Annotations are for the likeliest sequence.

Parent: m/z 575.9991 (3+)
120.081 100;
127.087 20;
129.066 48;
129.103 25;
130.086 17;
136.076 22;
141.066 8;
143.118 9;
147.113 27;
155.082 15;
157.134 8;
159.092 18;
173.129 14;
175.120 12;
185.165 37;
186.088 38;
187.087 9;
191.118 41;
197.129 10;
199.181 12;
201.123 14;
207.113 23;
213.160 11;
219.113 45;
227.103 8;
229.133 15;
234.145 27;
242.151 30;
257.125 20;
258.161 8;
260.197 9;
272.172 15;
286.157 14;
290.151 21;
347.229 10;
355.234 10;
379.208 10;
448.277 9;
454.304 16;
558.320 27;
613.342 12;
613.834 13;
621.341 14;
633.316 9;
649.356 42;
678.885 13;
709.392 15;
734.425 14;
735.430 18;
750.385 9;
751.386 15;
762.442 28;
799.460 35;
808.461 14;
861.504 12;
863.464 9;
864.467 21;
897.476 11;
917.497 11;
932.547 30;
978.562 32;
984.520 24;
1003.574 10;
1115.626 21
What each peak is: 147.11 -> y1, 234.15 -> y2, 347.23 -> y3, 448.28 -> y4, 709.39 -> y6, 808.46 -> y7, 978.56 -> y9, 1115.63 -> y10, 558.32 -> y10^2, 678.89 -> y12^2, 735.43 -> y13^2, 799.46 -> y15^2, 129.07 -> b2, 186.09 -> b3, 257.13 -> b4, 129.10 -> y1-18, 130.09 -> y1-17, 613.34 -> y11-18^2, 613.83 -> y11-17^2, 762.44 -> y14-17^2, 229.13 -> a4, 173.13 -> int LS-28, 185.17 -> int LV-28, 201.12 -> int LS, 213.16 -> int LV, 242.15 -> int LQ, 355.23 -> int LLQ, 120.08 -> imm(F)
Leading candidate: GAGALLQHGLVNFTLSK (prob. 90%)
Modified residues: none
Elemental formula: C78H128N22O22
Monoisotopic mass: 1724.9574 Da
Precursor error: +10.5 ppm
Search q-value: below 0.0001
Protein match: Serine--tRNA ligase, mitochondrial (Sars2, Q9JJL8)
Protein's organism: Mus musculus
Precursor neutral mass: 1724.975 Da
Apparently also in the isolation window: APSYIEIFGR, charge 2, m/z 576.81; its peaks: 175.12 -> y1, 379.21 -> y3, 621.34 -> y5, 734.43 -> y6, 984.52 -> y8

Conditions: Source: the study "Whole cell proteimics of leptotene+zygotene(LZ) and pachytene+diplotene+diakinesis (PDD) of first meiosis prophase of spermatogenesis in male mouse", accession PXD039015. Species sampled: Mus musculus. enzyme=trypsin. How were the spectra acquired? On Q Exactive Plus, using HCD.